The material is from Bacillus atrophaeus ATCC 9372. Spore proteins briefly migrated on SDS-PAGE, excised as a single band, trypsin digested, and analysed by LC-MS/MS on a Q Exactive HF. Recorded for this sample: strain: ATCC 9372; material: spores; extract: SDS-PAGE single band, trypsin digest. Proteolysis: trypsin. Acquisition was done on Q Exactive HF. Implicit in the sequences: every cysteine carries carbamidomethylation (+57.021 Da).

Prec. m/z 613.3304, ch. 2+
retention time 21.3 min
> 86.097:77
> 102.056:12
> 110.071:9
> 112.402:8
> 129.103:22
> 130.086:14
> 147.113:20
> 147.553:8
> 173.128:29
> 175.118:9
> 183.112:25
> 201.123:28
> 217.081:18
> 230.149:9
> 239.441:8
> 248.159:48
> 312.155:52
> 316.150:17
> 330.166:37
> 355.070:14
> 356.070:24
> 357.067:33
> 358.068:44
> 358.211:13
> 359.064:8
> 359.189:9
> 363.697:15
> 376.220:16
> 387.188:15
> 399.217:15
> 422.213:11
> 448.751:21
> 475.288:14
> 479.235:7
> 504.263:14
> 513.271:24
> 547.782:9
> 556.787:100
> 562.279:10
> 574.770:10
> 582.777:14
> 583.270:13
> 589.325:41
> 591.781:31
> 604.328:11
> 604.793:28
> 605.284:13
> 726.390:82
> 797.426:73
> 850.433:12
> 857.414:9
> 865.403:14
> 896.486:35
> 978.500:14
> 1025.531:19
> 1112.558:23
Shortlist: {"ISEVAHNVQTK": "very high, 99%"}
Modified residues: none
Theoretical neutral mass: 1224.6463 Da
Mass error: -0.0 ppm
Share of listed intensity explained: 77%
Bond coverage: 10 of 10
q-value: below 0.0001
Source protein: YloU (BATR1942_05710, A0ABM5LWK9)
Position in protein: 82-92
Species: Bacillus atrophaeus
Residues whose order the peaks leave open: none
Fragment assignments: 86.10 [imm. L/I]; 102.06 [imm. E]; 110.07 [imm. H]; 129.10 [y1-H2O]; 130.09 [y1-NH3]; 147.11 [y1]; 173.13 [a2]; 183.11 [b2-H2O]; 201.12 [b2]; 217.08 [SE internal]; 230.15 [y2-H2O]; 248.16 [y2]; 312.16 [b3-H2O]; 316.15 [SEV internal]; 330.17 [b3]; 358.21 [y3-H2O]; 359.19 [y3-NH3]; 363.70 [y6(2+)]; 376.22 [y3]; 387.19 [SEVA internal]; 399.22 [y7(2+)]; 422.21 [VAHN internal]; 448.75 [y8(2+)]; 475.29 [y4]; 479.24 [HNVQ internal]; 504.26 [y9-H2O(2+)]; 513.27 [y9(2+)]; 547.78 [y10-H2O(2+)]; 556.79 [y10(2+)]; 589.33 [y5]; 604.33 [parent-H2O(2+)]; 726.39 [y6]; 797.43 [y7]; 850.43 [b8]; 896.49 [y8]; 978.50 [b9]; 1025.53 [y9]; 1112.56 [y10]